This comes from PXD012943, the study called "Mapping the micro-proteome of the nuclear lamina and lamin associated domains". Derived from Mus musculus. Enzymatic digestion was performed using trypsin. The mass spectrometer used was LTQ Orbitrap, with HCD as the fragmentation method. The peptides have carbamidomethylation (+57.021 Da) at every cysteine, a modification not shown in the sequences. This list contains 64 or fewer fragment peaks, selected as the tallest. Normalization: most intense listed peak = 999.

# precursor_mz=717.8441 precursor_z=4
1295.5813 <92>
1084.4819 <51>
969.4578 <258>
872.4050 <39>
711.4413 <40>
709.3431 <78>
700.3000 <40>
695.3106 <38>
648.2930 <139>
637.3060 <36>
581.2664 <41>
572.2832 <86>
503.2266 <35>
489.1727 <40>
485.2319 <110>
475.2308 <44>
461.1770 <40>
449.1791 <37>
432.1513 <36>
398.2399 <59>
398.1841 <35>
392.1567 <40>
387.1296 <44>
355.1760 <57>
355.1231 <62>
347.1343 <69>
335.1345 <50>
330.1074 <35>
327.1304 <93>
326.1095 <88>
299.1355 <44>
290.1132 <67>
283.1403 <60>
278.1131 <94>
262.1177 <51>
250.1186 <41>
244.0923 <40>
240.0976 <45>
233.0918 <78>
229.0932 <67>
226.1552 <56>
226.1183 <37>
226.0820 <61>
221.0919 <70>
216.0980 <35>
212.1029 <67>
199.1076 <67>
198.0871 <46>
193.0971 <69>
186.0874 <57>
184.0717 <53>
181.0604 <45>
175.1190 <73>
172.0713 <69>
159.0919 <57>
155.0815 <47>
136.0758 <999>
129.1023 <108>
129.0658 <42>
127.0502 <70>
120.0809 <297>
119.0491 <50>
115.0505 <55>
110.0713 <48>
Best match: QNEINNPKFNFLNPNDPYHAYYR - 0.90
PTMs: none
Share of listed intensity explained: 59%
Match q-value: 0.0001
Protein's organism: Mus musculus
Measured neutral mass: 2867.347 Da
Order not fixed by the main ion series: Q1-I4, N5-N13, P14-N15, A20-Y22
Marked peaks: 110.0713: immonium H, 120.0809: immonium F, 136.0758: immonium Y, 175.1190: y1+, 212.1029: int(NP), 216.0980: int(NE-CO), 226.0820: b2-NH3+, 226.1552: int(PK), 229.0932: int(NN), 244.0923: int(NE), 262.1177: int(FN), 327.1304: int(PND), 355.1231: b3-NH3+, 355.1760: y5++, 398.1841: int(PYH), 485.2319: b4+, 572.2832: y4+, 581.2664: b5-H2O+, 648.2930: y10++, 695.3106: b6-H2O+, 709.3431: y5+, 872.4050: y6+, 969.4578: y7+, 1084.4819: y8+, 1295.5813: y10+